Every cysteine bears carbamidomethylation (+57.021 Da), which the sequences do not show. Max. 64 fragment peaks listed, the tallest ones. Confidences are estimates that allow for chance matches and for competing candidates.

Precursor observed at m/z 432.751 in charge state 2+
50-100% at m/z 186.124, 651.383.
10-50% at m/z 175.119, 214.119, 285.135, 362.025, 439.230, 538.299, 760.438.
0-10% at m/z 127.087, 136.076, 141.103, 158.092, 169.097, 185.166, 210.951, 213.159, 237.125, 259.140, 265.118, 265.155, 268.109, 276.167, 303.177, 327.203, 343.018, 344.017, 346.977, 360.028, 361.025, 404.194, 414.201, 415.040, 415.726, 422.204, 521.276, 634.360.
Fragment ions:
175.119,y1 +R
276.167,y2 +T
439.230,y3 +Y
538.299,y4 +V
651.383,y5 +I
214.119,b2 +NV
327.203,b3 +I
158.092,y1-NH3
259.140,y2-NH3
422.204,y3-NH3
521.276,y4-NH3
634.360,y5-NH3
186.124,a2
185.166,internal-VI-CO
213.159,internal-VI
237.125,internal-YT-CO
265.118,internal-YT
136.076,imm(Y)
Likeliest peptide: NVIVYTR (50%); NVLVYTR (50%)
Mass alone cannot separate the I and L versions.
Observed mass: 863.487 Da

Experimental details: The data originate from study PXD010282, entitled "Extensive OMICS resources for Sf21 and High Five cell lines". Species in the dataset: Spodoptera frugiperda and Trichoplusia ni. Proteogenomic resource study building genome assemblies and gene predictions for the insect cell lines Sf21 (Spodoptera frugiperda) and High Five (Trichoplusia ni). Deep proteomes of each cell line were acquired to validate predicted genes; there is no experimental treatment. The sample: strain: High Five; material: cells; extract: tryptic peptides, high pH reversed-phase prefractionated; method: MaxQuant Andromeda peak list, HCD FTMS. The protease used was trypsin. Where isotope peaks gave a fragment's charge, it was converted to its singly charged m/z.